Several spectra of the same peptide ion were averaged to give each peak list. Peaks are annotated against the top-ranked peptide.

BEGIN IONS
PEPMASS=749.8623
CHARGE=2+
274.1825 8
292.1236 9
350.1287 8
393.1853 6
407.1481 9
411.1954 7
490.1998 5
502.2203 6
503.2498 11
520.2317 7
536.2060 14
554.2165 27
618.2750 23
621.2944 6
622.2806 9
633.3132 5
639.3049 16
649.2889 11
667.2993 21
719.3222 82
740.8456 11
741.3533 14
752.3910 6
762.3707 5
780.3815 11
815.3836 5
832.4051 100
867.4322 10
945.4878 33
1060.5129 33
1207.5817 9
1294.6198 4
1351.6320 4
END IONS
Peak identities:
- y7, 832.4051
- y6, 719.3222
- y8, 945.4878
- y9, 1060.5129
- b5, 554.2165
- y5, 618.2750
- b6, 667.2993
- a6, 639.3049
- b5-H2O, 536.2060
- precursor-H2O++ iso1, 741.3533
- b6-H2O, 649.2889
- y4, 503.2498
- precursor-H2O++, 740.8456
- b7, 780.3815
- b3, 292.1236
- internal GSFD, 407.1481
- y10, 1207.5817
- y2, 274.1825
- internal SFD, 350.1287
- a7, 752.3910
- y7-NH3, 815.3836
- b7-H2O, 762.3707
- y12, 1351.6320
- y11, 1294.6198
Interpretation: FGSFDILTDNDVR
Match probability: 99%
Molecular formula: C66H99N17O23
Calculated mass: 1497.7100 Da
Matched intensity: 89%
Order taken from the database: N10-D11, V12-R13

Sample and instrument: The sample comes from Zea mays. The experiment used CID for fragmentation.